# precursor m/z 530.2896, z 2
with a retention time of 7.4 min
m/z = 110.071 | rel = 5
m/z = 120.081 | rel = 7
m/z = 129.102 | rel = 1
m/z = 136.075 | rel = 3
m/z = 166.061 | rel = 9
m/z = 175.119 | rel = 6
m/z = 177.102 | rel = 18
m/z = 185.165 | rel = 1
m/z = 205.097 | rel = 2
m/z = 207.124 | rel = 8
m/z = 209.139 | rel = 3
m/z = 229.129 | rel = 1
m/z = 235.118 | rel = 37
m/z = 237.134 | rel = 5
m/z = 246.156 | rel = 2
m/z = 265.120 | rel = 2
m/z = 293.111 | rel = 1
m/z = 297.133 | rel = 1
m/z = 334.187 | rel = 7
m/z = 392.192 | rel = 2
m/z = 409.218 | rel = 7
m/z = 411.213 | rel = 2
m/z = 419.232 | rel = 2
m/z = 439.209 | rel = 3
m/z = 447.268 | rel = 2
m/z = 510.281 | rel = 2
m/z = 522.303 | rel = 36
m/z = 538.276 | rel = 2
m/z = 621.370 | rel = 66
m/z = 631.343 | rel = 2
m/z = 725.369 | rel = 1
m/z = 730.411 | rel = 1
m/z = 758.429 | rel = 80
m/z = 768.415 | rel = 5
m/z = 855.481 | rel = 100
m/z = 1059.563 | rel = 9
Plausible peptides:
- GFPHVIYAR (confidence 99%)
Modified residues: none
Precursor mass error: -1.4 ppm
Matched intensity: 92%
Cleavages seen: 7 of 8
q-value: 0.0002
Measured neutral mass: 1058.565 Da
Peak labels: 110.071 (imm. H) | 120.081 (imm. F) | 136.075 (imm. Y) | 175.119 (y1) | 177.102 (a2) | 205.097 (b2) | 207.124 (internal PH-CO) | 209.139 (internal HV-CO) | 229.129 (y2-NH3) | 235.118 (internal PH) | 237.134 (internal HV) | 246.156 (y2) | 334.187 (internal PHV) | 392.192 (y3-NH3) | 409.218 (y3) | 411.213 (a4) | 439.209 (b4) | 447.268 (internal PHVI) | 510.281 (a5) | 522.303 (y4) | 538.276 (b5) | 621.370 (y5) | 758.429 (y6) | 855.481 (y7)

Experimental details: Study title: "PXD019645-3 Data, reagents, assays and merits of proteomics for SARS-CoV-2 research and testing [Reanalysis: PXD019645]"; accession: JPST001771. The sample: material: cells. The protein sample was treated with trypsin for digestion. Run on Orbitrap Fusion Lumos.